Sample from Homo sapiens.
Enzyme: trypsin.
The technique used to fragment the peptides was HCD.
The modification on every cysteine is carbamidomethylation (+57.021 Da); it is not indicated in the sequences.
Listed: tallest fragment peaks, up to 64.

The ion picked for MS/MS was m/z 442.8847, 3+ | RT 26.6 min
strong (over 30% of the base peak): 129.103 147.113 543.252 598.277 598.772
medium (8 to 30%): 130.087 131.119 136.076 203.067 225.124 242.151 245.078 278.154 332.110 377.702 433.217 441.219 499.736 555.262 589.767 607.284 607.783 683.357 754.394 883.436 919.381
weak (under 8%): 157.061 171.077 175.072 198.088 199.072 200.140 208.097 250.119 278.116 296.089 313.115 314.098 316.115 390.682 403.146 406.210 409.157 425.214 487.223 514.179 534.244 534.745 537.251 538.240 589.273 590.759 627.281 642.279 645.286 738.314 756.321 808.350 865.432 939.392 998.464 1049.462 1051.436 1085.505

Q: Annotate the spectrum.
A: y1 +K 147.11, y2 +M 278.15, y3 +Y 441.22, y4 +N 555.26, y5 +K 683.36, y6 +A 754.39, y6 2+ 377.70, y7 +E 883.44, y8 +D 998.46, y8 2+ 499.74, y9 +S 1085.51, y9 2+ 543.25, y10 2+ +Q 607.28, b2 +LQ 242.15, y1-H2O 129.10, y1-NH3 130.09, y4-H2O 537.25, y4-NH3 538.24, y7-H2O 865.43, y7-H2O 2+ 433.22, y9-H2O 2+ 534.24, y10-H2O 2+ 598.28, y10-NH3 2+ 598.77, b2-NH3 225.12, internal SD-CO 175.07, internal AK 200.14, internal SD 203.07, internal DE 245.08, internal NY-CO 250.12, internal NY 278.12, internal SDE-H2O 314.10, internal DEA 316.12, internal SDE 332.11, internal SDEA 403.15, internal KNY 406.21, internal NYM 409.16, imm Y 136.08, y10 2+ M+1 607.78

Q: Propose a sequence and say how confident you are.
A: LQSDEAKNYMK, high, 99%